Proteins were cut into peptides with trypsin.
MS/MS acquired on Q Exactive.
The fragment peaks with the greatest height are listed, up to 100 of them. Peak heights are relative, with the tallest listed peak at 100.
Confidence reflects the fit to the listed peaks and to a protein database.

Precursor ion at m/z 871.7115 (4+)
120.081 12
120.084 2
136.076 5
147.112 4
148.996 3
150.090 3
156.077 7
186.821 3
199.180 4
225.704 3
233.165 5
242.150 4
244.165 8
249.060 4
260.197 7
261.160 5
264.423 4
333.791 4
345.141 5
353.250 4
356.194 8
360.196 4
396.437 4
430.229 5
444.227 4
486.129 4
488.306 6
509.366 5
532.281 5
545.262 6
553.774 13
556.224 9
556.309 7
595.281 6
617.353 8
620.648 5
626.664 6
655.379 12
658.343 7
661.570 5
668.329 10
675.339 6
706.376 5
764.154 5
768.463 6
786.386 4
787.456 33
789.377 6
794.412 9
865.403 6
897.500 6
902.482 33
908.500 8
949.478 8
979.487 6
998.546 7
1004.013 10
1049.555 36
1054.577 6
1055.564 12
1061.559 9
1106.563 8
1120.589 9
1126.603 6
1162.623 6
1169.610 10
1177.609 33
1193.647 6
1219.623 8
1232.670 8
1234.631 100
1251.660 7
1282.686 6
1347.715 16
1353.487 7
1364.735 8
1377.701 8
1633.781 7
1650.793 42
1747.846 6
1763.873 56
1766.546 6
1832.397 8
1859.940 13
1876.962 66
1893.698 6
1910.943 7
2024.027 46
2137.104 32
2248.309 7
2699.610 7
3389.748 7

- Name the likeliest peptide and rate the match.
  1. KHPNQEMIQIDTTNILFILGGAFDGIEEVIK: 99%

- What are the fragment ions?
  y1 (147.112), y2 (260.197), y4 (488.306), y5 (617.353), y7 (787.456), y8 (902.482), y9 (1049.555), y10 (1120.589), y11 (1177.609), y12 (1234.631), y13 (1347.715), b7 (865.403), b9^2 (553.774), b10 (1219.623), b14 (1650.793), b15 (1763.873), b16 (1876.962), b17 (2024.027), b18 (2137.104), b25^2 (1377.701), b9-NH3^2 (545.262), b16-NH3 (1859.940), b17-NH3^2 (1004.013), internal LF-CO (233.165), internal IQ (242.150), internal LF (261.160), internal TTNI (430.229), Imm-F (120.081)

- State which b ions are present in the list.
  b7, b9, b10, b14, b15, b16, b17, b18 and b25.